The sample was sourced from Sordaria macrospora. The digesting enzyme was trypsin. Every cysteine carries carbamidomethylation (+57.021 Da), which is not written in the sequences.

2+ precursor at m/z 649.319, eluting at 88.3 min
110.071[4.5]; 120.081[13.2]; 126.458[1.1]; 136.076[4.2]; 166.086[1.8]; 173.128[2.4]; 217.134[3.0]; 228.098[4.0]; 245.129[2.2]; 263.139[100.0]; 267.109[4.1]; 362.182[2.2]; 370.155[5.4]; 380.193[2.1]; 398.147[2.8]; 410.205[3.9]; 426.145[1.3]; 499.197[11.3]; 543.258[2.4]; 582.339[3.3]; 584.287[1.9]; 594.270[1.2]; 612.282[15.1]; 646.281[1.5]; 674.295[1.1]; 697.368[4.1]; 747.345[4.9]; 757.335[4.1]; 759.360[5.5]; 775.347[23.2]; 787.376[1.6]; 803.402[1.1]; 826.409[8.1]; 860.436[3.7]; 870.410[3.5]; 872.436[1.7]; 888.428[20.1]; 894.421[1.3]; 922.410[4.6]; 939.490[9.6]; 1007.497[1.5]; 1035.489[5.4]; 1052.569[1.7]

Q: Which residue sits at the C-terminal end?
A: That is phenylalanine (F).

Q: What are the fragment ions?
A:
166.086: y1
263.139: y2
410.205: y3
370.155: b3
499.197: b4
612.282: b5
775.347: b6
888.428: b7
1035.489: b8
245.129: y2-18
594.270: b5-18
757.335: b6-18
870.410: b7-18
584.287: a5
747.345: a6
860.436: a7
1007.497: a8
267.109: internal HE
362.182: internal HEL-18
380.193: internal HEL
398.147: internal MHE
543.258: internal HELY
110.071: immonium H
120.081: immonium F
136.076: immonium Y

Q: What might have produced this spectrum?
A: TMHELYLFPF (0.99)

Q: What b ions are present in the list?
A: b3, b4, b5, b6, b7 and b8.

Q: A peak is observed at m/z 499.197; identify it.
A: Peak at m/z 499.197, assigned b4: the first 4 residues (TMHE), charge 1+.

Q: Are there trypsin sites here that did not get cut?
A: Missed sites: 0.